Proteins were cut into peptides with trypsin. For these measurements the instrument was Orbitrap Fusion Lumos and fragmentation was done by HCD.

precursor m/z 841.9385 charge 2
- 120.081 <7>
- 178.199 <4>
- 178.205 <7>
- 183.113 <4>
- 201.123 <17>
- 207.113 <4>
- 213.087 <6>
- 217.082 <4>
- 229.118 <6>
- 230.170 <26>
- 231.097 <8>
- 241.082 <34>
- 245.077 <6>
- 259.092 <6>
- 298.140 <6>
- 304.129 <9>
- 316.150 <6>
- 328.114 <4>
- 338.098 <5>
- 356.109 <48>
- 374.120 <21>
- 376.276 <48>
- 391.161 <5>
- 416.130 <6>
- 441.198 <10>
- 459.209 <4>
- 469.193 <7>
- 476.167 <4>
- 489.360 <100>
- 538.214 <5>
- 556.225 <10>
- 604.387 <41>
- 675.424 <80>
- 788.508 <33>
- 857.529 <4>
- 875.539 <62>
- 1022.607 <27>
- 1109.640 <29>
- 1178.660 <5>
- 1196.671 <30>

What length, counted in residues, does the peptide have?
13 residues long.

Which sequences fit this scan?
EEDLSSFSIADLK(+229.16) - 0.99

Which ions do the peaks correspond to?
  489.360 y2
  675.424 y4
  875.539 y6
  356.109 b3-18
  376.276 y1
  604.387 y3
  241.082 b2-18
  788.508 y5
  1196.671 y9
  1109.640 y8
  1022.607 y7
  230.170 cleaved tag
  374.120 b3
  201.123 internal LS
  556.225 b5-18
  231.097 a2
  120.081 immonium F
  469.193 b4-18
  245.077 internal ED
  298.140 internal DLS-18
  259.092 b2
  229.118 internal DL
  316.150 internal DLS
  1178.660 y9-18
  857.529 y6-18
  183.113 internal LS-18
  217.082 internal ED-28

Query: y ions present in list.
y1, y2, y3, y4, y5, y6, y7, y8 and y9.

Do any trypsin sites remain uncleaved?
The peptide contains none.

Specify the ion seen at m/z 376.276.
Peak at m/z 376.276, assigned y1: the last residue (K), charge 1+.